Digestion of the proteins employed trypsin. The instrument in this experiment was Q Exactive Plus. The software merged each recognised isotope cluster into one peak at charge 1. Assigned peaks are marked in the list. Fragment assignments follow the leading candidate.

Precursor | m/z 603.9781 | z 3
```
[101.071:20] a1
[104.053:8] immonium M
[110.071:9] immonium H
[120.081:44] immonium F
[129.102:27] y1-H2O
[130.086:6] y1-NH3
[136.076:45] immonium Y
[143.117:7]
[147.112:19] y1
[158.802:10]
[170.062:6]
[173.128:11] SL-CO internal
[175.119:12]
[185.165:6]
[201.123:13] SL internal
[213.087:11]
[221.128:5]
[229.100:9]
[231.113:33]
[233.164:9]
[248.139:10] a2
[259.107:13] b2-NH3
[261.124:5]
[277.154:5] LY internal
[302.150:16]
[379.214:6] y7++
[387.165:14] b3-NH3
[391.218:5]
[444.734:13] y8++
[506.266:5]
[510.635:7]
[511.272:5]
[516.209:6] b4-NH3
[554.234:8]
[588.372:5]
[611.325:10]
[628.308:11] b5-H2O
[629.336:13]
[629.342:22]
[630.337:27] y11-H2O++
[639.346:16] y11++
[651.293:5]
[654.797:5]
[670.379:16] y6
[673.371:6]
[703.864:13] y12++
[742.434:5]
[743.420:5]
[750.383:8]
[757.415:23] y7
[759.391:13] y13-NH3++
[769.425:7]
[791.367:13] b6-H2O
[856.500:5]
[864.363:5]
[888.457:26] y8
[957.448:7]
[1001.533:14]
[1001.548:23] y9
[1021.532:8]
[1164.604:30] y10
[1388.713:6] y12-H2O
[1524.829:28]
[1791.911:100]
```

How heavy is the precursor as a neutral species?
1808.912 Da, the result of (m/z minus 1.00728) times 3.

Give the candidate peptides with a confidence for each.
QFQELYLMSHSVSLK
Confidence: 99%

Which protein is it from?
Protein FAM83G (FAM83G, A6ND36), residues 299 to 313.

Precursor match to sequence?
theoretical_mz=603.9783; error=-0.4 ppm.

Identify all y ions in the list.
y1, y6, y7, y8, y9, y10, y11 and y12.

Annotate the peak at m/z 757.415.
m/z 757.415 corresponds to y7, i.e. the last 7 residues (SHSVSLK), charge 1+.